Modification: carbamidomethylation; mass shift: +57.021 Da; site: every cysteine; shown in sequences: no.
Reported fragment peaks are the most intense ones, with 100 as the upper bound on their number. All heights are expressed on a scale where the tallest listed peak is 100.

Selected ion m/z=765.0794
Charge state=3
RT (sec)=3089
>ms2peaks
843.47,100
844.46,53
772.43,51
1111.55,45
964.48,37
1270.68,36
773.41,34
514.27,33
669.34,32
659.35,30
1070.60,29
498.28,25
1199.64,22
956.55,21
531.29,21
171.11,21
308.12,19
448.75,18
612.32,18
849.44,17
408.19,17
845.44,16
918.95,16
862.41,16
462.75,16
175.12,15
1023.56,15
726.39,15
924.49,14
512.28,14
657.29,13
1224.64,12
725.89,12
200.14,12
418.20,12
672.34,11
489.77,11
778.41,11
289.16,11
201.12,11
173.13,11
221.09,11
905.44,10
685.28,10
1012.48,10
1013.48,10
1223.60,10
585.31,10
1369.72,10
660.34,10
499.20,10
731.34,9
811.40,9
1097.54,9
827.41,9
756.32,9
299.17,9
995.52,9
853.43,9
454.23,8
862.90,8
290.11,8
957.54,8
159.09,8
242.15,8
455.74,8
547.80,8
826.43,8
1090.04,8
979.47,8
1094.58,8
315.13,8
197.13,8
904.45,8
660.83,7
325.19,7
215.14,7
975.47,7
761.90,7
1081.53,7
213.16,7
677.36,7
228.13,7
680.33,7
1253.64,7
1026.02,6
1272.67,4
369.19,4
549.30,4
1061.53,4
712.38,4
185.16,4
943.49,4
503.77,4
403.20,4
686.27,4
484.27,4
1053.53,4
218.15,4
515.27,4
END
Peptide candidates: {"RPDKDAQLVAENIALQLENR": "firm"}
Elemental formula: C97H165N31O33
Calculated mass: 2292.2186 Da
Error: -1.0 ppm
Bond coverage: 13 of 19
Precursor neutral mass: 2292.216 Da
Order not fixed by the main ion series: R1-D3, K4-L8
Interpreted peaks: 843.47 is y7, 772.43 is y6, 1270.68 is y11, 669.34 is b12++, 659.35 is y5, 1070.60 is y9, 1199.64 is y10, 956.55 is y8, 531.29 is y4, 171.11 is internal-VA, 612.32 is b11++, 462.75 is b8++, 175.12 is y1, 1023.56 is b9, 726.39 is b13++ M+1, 924.49 is b8, 512.28 is b9++, 725.89 is b13++, 200.14 is internal-NI-CO, 418.20 is y3, 289.16 is y2, 660.34 is b12-H2O++, 299.17 is internal-NIA, 454.23 is b8-NH3++, 242.15 is internal-QL, 547.80 is b10++, 315.13 is internal-DAQ, 660.83 is b12-NH3++, 213.16 is internal-LV, 228.13 is internal-NI, 1253.64 is y11-NH3, 369.19 is b3, 185.16 is internal-LV-CO, 503.77 is b9-NH3++

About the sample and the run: enzyme=trypsin.